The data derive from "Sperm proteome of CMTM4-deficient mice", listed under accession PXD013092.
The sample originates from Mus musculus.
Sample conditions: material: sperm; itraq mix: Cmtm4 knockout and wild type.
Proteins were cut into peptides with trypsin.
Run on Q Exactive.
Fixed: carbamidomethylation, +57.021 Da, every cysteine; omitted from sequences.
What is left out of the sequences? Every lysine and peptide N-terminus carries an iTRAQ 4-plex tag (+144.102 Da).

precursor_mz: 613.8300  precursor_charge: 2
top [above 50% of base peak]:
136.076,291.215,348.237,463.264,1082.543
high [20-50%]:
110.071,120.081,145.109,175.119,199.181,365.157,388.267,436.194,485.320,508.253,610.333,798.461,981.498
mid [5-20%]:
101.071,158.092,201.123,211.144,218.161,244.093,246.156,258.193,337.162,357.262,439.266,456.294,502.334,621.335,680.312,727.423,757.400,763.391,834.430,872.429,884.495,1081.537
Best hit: TFACFPALR (prob. 99%)
Monoisotopic mass: 1225.6399 Da
Precursor error: +4.5 ppm
Share of listed intensity explained: 23%
Bond coverage: 5 of 8
From protein: Leucine-rich repeat neuronal protein 4 (Lrrn4, P59383)
Protein positions: 172-180
Residues whose order the peaks leave open: C4-F5, P6-L8
Peak assignments: 175.119 -> y1+; 456.294 -> y4+; 763.391 -> y6+; 834.430 -> y7+; 981.498 -> y8+; 246.156 -> b1+; 158.092 -> y1-NH3+; 439.266 -> y4-NH3+; 218.161 -> a1+; 120.081 -> immonium F; 145.109 -> whole tag